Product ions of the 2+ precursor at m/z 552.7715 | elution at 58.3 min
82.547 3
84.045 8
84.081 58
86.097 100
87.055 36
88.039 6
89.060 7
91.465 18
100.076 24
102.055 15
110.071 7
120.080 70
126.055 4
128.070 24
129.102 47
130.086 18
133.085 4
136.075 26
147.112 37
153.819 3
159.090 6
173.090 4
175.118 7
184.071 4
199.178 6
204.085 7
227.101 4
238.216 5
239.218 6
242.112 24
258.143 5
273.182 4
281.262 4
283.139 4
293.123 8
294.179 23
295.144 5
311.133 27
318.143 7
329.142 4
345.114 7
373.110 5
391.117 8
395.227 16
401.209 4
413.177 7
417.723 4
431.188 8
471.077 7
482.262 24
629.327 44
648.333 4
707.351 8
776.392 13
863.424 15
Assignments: 120.080 -> immonium F, 84.081 -> immonium K-NH3, 129.102 -> y1-H2O+, 629.327 -> y5+, 147.112 -> y1+, 87.055 -> immonium N, 311.133 -> b3-H2O+, 482.262 -> y4+, 242.112 -> b2+, 128.070 -> b1+, 100.076 -> a1+, 294.179 -> y2+, 130.086 -> y1-NH3+, 395.227 -> y3+, 863.424 -> y7+, 776.392 -> y6+, 295.144 -> internal FF, 329.142 -> b3+
Call: [Formyl]-VNSFFSTFK, 0.90
Modifications: formylation on the N-terminus
Theoretical neutral mass: 1103.5288 Da
Precursor error: -0.3 ppm
Backbone bonds with an ion: 8 of 8
From protein: Apolipoprotein A-IV (APOA4, P06727)
Protein's organism: Homo sapiens
Order not shown by the fragments: none

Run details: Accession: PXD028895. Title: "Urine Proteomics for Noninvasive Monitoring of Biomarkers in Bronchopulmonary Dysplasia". This one is from Homo sapiens. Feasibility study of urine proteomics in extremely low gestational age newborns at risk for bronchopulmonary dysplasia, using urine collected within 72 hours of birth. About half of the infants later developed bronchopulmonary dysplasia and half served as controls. Experimental condition: material: urine; time: within 72 hours of birth; extract: MStern Blotting tryptic digest. The protease here was trypsin. Instrument: Q Exactive; fragmentation: HCD.